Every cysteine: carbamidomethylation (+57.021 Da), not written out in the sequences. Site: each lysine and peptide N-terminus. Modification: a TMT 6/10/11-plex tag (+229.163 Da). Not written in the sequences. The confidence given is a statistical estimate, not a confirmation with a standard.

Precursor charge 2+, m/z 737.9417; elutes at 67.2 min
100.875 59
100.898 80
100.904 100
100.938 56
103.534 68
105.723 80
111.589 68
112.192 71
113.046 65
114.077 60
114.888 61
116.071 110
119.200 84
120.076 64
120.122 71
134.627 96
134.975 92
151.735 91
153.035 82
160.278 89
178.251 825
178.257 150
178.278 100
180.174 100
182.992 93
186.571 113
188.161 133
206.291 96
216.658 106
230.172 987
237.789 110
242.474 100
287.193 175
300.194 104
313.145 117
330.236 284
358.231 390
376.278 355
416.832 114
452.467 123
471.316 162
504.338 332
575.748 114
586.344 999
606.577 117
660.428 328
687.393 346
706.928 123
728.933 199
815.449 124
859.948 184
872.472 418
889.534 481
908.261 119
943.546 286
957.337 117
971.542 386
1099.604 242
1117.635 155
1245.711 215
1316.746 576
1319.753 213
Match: GALDTQGVQK
Conf.: 0.99
Formula: C58[13C]8H113N15[15N]2O20
Matched intensity: 53%
Bonds covered: 9 of 9
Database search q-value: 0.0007
Neutral mass: 1473.869 Da
Order not fixed by the main ion series: none
Interpreted peaks:
- whole tag, 230.172
- b1+, 287.193
- a2+, 330.236
- b2+, 358.231
- y1+, 376.278
- b3+, 471.316
- y2+, 504.338
- b4+, 586.344
- y4+, 660.428
- b5+, 687.393
- parent-H2O++, 728.933
- b6+, 815.449
- b7+, 872.472
- y6+, 889.534
- a8+, 943.546
- b8+, 971.542
- b9+, 1099.604

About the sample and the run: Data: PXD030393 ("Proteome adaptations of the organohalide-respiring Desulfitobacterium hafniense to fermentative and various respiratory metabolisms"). Organism(s): Desulfitobacterium hafniense DCB-2. Experimental condition: strain: DCB-2; material: cells; extract: OFF-Gel peptide fraction; fraction: 10. The protease here was trypsin. The fragmentation method was HCD, and the measurements were made on Orbitrap Fusion Lumos.